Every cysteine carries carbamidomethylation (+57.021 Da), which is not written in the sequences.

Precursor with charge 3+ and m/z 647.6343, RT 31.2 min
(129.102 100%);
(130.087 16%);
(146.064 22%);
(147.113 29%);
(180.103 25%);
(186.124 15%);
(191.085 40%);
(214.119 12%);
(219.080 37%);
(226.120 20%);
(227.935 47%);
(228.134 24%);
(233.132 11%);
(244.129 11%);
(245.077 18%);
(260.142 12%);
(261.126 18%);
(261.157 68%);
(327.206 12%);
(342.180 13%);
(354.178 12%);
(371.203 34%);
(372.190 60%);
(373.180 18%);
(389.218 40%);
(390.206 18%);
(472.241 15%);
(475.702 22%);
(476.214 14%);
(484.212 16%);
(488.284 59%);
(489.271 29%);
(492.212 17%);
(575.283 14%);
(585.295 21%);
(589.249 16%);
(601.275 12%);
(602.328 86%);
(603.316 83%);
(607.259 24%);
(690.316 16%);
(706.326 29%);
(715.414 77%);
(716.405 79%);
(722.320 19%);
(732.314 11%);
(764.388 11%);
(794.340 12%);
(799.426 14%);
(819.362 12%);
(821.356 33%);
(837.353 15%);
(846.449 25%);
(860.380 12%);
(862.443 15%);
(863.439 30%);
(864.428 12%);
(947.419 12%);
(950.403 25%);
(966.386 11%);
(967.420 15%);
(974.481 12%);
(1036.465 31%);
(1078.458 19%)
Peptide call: MSMKEVDEQM(ox)LNVQNK isolated at M+1
Reliability: likely
Lower-ranked matches: MSMKEVDEQM(ox)LN(deam)VQNK [unlikely]
Deamidation and a 13C precursor both add about 1 Da.
Measured neutral mass: 1939.881 Da (M+1 peak)
Fragment annotation, taking the likeliest candidate:
ion	m/z
y1-H2O	129.10
y5	602.33
y6	715.41
y2	261.16
y3-NH3	372.19
y4	488.28
a2	191.09
y3	389.22
b2	219.08
y3-H2O	371.20
b7	821.36
y7 isotope	863.44
y1	147.11
b6	706.33
b8	950.40
b5	607.26
internal-LN	228.13
b8^2+	475.70
y5-NH3	585.30
b9	1078.46
internal-DE	245.08
internal-M(ox)L	261.13
y1-NH3	130.09
b5-H2O	589.25
y7	862.44
internal-KEVD	472.24
internal-NV-CO	186.12
internal-NVQ	342.18
internal-NV	214.12
internal-MK	260.14
internal-LNV	327.21
internal-M(ox)L-CO	233.13
y2-NH3	244.13

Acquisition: Species listed for the study: Mus musculus and Heterocephalus glaber. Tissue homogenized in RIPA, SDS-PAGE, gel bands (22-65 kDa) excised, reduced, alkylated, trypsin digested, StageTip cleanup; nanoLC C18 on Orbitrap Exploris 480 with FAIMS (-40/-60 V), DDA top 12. Sample conditions: extract: in-gel tryptic digest. Enzymatic digestion was performed using trypsin. Peptides were fragmented with HCD and the spectra were recorded on Orbitrap Exploris 480.